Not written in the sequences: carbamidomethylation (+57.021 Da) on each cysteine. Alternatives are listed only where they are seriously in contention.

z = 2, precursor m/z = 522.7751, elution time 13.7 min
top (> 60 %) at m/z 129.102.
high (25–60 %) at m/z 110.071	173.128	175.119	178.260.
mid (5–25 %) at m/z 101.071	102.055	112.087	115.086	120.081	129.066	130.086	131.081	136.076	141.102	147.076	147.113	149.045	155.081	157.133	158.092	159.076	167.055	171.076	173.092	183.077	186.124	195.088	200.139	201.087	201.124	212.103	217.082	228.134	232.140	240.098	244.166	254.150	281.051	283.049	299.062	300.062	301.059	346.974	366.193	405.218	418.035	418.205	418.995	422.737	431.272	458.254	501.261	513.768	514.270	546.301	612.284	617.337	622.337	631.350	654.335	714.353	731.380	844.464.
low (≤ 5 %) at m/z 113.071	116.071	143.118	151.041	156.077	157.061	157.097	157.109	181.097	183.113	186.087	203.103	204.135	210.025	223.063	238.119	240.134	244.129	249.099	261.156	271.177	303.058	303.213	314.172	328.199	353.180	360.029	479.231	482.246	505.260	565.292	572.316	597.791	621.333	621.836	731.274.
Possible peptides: {"EAINAKGEGR": 0.99}
Modified residues: none; Molecular formula: C42H73N15O16; Calculated monoisotopic mass: 1043.5360 Da; Error: -0.3 ppm; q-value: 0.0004; Observed mass: 1043.536 Da
Fragment matches: 175.119 (y1), 418.205 (y4), 731.380 (y7), 201.087 (b2), 102.055 (a1), 173.092 (a2), 232.140 (y2), 617.337 (y6), 546.301 (y5), 514.270 (precursor-H2O++ isotope), 366.193 (y7++), 513.768 (precursor-H2O++), 183.077 (b2-H2O), 714.353 (y7-NH3), 158.092 (y1-NH3), 422.737 (y8++), 458.254 (y9++), 112.087 (immonium R-NH3), 844.464 (y8), 314.172 (b3), 157.109 (y1-H2O)

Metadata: Digestion of the proteins employed trypsin. These are HCD spectra acquired on Orbitrap Fusion Lumos.